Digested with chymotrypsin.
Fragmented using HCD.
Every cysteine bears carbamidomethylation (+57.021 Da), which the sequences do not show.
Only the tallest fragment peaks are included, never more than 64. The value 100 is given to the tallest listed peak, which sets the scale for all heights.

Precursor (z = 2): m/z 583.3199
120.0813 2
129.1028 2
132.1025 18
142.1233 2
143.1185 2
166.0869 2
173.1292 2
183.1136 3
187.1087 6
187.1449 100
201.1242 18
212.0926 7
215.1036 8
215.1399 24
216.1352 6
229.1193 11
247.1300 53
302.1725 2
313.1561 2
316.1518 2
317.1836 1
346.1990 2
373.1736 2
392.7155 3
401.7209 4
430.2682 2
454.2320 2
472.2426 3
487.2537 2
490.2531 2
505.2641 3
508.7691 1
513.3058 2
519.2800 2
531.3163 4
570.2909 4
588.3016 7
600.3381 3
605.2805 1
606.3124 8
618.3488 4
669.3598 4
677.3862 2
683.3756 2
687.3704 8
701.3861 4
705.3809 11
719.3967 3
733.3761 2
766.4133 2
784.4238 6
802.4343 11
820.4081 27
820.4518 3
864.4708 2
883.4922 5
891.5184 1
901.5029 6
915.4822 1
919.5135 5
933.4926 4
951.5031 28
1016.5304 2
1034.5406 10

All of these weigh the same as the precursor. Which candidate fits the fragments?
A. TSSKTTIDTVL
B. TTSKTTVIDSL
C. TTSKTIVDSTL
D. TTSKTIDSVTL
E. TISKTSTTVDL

Answer: E
Matched b and y ions by option: 5 for A, 4 for B, 4 for C, 4 for D and 14 for E.

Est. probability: 99%
Fragment annotation: 132.1025 (y1); 247.1300 (y2); 346.1990 (y3); 864.4708 (y8); 951.5031 (y9); 215.1399 (b2); 302.1725 (b3); 430.2682 (b4); 531.3163 (b5); 618.3488 (b6); 719.3967 (b7); 820.4518 (b8); 919.5135 (b9); 1034.5406 (b10); 229.1193 (y2-H2O); 933.4926 (y9-H2O); 513.3058 (b5-H2O); 600.3381 (b6-H2O); 701.3861 (b7-H2O); 802.4343 (b8-H2O); 401.7209 (b8-H2O(2+)); 901.5029 (b9-H2O); 1016.5304 (b10-H2O); 508.7691 (b10-H2O(2+)); 187.1449 (a2); 891.5184 (a9); 173.1292 (int IS-CO); 183.1136 (int IS-H2O); 187.1087 (int VD-CO); 201.1242 (int IS); 215.1036 (int VD); 216.1352 (int SK); 316.1518 (int TVD); 317.1836 (int SKT)